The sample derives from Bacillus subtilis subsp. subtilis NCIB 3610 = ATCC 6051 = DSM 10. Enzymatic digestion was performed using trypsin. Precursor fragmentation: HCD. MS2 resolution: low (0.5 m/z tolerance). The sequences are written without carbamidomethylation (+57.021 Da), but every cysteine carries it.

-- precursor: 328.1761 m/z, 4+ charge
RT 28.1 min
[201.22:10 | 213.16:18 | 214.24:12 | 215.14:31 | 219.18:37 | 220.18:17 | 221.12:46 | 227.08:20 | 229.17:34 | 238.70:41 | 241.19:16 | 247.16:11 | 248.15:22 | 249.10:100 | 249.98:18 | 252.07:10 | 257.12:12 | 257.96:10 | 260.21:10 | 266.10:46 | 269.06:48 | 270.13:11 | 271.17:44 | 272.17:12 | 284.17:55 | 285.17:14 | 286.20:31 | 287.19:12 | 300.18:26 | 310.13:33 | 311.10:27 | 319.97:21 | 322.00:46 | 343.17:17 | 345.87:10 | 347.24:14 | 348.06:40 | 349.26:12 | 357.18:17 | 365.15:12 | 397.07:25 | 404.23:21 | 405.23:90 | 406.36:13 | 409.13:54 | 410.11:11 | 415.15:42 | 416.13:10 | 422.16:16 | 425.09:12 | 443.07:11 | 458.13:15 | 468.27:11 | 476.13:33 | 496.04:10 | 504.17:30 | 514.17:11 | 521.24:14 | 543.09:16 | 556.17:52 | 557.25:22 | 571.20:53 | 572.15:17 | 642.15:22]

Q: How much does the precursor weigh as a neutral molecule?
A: The m/z less the proton mass (1.00728), all multiplied by 4, is 1308.675 Da.

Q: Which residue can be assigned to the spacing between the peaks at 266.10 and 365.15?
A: With a residue mass of 99.07, valine (V) matches the gap of 99.05.

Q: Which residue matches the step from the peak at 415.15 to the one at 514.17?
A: The observed gap, 99.02, agrees with the residue mass of valine (V), 99.07.

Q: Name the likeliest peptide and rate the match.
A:
1. QHVGVFAGVMHK [99%]

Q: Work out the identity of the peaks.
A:
284.17 → y2 +HK
415.15 → y3 +M
514.17 → y4 +V
571.20 → y5 +G
642.15 → y6 +A
322.00 → y6++
266.10 → b2 +QH
365.15 → b3 +V
422.16 → b4 +G
521.24 → b5 +V
416.13 → y3 isotope
572.15 → y5 isotope

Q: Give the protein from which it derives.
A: Polyketide synthase PksL (pksL, Q05470), residues 552 to 563 (other genes whose proteins hold it: 1).